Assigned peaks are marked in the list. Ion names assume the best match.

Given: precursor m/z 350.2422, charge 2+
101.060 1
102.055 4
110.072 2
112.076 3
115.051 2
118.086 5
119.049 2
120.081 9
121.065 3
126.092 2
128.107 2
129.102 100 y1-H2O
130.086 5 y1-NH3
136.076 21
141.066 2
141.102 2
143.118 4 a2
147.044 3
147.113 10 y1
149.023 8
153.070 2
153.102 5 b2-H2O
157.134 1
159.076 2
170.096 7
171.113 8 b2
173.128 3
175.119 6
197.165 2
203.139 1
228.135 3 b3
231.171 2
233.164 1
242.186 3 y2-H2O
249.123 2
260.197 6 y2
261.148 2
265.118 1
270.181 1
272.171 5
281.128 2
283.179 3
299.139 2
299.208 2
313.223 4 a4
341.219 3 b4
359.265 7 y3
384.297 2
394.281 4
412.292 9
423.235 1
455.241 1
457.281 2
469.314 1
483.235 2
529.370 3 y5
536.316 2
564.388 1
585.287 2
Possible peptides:
- VAGLVLK, 98%
PTMs: none
Formula: C33H62N8O8
Monoisotopic mass: 698.4691 Da
Protein: LisH domain-containing protein ARMC9 (ARMC9, A0A9L0T0Z0)
Protein positions: 499-505
Measured neutral mass: 698.470 Da

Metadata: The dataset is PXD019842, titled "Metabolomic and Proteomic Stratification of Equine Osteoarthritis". Biological source: Equus caballus. Conditions of this sample: material: synovial fluid; extract: ProteoMiner depleted. The proteins were cleaved with trypsin. The instrument in this experiment was Q Exactive.